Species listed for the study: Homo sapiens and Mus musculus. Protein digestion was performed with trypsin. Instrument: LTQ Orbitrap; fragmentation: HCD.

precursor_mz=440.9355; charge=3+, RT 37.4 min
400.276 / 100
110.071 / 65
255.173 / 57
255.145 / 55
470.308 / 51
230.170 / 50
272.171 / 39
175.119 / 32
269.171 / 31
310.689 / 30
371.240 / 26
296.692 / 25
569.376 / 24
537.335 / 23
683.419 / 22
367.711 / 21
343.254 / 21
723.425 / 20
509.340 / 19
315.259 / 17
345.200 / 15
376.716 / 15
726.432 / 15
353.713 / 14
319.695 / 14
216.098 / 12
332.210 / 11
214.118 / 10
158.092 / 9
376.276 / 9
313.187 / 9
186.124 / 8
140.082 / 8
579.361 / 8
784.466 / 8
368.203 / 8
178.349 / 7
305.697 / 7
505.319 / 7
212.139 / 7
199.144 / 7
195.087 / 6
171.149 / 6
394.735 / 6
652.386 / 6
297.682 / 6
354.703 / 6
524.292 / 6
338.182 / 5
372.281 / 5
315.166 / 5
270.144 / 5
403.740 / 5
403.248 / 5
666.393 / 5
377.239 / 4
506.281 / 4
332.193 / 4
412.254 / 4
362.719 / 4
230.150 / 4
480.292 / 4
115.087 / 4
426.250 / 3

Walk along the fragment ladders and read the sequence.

The precursor sits at m/z 440.9355 with charge 3+, so the neutral mass is 1319.785 Da.

y-ion series, C-terminus onward, starting at 19.018 (water plus a proton):
y1 175.119: +156.101 = R
y2 272.171: +97.052 = P
y3 371.240: +99.069 = V
y4 470.308: +99.068 = V
y5 569.376: +99.068 = V
y6 683.419: +114.043 = N
y7 784.466: +101.047 = T
Delta (MH+ - last y): 536.33 = residues left unassigned

b-ion series, N-terminus onward, starting at 1.007 (a proton):
b1 343.254: +342.247 = L/I with the terminal +229.16
b2 400.276: +57.022 = G
b3 537.335: +137.059 = H

[TMT6plex]-IGHTNVVVPR is the matched peptide, and its calculated mass is 1319.788 Da. Telling L from I takes more than these masses.

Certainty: almost certain, 99%
Identified fragments:
- b2, 400.276
- H immonium, 110.071
- y2-NH3, 255.145
- y4, 470.308
- intact tag, 230.170
- y2, 272.171
- y1, 175.119
- b3 2+, 269.171
- b4-H2O 2+, 310.689
- y3, 371.240
- y5, 569.376
- b3, 537.335
- y6, 683.419
- b5-H2O 2+, 367.711
- b1, 343.254
- a3, 509.340
- a1, 315.259
- b5 2+, 376.716
- b4 2+, 319.695
- internal-TN, 216.098
- internal-NV, 214.118
- y1-NH3, 158.092
- internal-NVV, 313.187
- y3 2+, 186.124
- y7, 784.466
- b5-NH3 2+, 368.203
- internal-VV, 199.144
- internal-GH, 195.087
- internal-VV-CO, 171.149
- a2, 372.281
- internal-TNV, 315.166
- y6-NH3, 666.393
- internal-NVVV, 412.254
- b6 2+, 426.250